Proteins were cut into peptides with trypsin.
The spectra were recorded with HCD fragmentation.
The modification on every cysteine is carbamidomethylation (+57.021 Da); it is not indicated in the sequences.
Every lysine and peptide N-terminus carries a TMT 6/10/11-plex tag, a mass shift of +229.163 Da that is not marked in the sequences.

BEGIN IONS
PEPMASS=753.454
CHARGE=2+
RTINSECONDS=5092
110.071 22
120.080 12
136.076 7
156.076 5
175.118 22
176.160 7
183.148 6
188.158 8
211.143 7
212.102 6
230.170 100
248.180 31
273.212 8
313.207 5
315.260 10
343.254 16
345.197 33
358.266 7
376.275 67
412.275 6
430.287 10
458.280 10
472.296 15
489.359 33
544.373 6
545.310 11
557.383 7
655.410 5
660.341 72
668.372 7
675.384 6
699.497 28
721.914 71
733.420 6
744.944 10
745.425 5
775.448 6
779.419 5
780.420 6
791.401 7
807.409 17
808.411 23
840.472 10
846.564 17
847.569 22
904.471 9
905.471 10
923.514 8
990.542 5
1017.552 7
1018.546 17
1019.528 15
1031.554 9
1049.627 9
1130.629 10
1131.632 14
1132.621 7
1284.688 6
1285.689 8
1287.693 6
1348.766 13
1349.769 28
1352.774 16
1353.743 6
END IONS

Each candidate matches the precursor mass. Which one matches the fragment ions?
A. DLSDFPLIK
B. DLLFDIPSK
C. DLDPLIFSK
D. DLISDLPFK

A. How many b and y ions does each candidate match? 11 for A, 4 for B, 4 for C and 4 for D.

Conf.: 99%
Annotation: {"y1 +K": 376.275, "y2 +I": 489.359, "y4 +PL": 699.497, "y5 +F": 846.564, "b1 +D": 345.197, "b2 +L": 458.280, "b3 +S": 545.310, "b4 +D": 660.341, "b5 +F": 807.409, "b7 +PL": 1017.552, "b8 +I": 1130.629, "y1-H2O": 358.266, "y6-H2O^2": 472.296, "a2": 430.287, "a5": 779.419, "precursor-NH3^2": 744.944, "imm F": 120.080, "whole tag": 230.170}